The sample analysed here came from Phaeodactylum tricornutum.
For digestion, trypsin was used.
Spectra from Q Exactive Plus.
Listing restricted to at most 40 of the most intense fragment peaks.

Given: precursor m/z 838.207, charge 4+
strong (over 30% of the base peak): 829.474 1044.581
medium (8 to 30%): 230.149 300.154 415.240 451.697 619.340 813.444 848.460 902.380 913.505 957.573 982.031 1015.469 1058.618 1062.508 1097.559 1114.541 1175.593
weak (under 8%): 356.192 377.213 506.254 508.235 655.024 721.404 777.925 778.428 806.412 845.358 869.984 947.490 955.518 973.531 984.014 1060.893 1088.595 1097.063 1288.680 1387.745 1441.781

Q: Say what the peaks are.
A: [(377.213, "y3 +TTR"), (506.254, "y4 +E"), (619.340, "y5 +L"), (829.474, "y7 +PL"), (415.240, "y7^2"), (957.573, "y8 +K"), (1058.618, "y9 +T"), (777.925, "y14^2"), (813.444, "y15^2 +A"), (869.984, "y16^2 +L"), (913.505, "y17^2 +S"), (982.031, "y18^2 +H"), (655.024, "y18^3"), (300.154, "b3 +AVE"), (947.490, "b9"), (1062.508, "b10 +D"), (1175.593, "b11 +I"), (1288.680, "b12 +L"), (1387.745, "b13 +V"), (806.412, "b15^2 +HS"), (984.014, "b19^2"), (1097.063, "b21^2 +PE"), (973.531, "y18-NH3^2"), (230.149, "TK internal"), (356.192, "LANG internal"), (778.428, "y14^2 iso1"), (1097.559, "b21^2 iso1")]

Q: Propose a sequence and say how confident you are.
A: AVEADYGKIDILVHSLANGPEVTKPLLETTR
Probability correct: 0.99

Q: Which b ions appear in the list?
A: b3, b9, b10, b11, b12, b13, b15, b19 and b21.

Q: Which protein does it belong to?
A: Enoyl-[acyl-carrier-protein] reductase (NADH) (PTTT1_LOCUS28402, A0A8J9S8F9), residues 113 to 143.

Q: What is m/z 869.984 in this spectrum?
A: m/z 869.984 represents y16^2, namely the last 16 residues (LANGPEVTKPLLETTR), charge 2+.

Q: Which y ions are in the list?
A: y3, y4, y5, y7, y8, y9, y14, y15, y16, y17 and y18.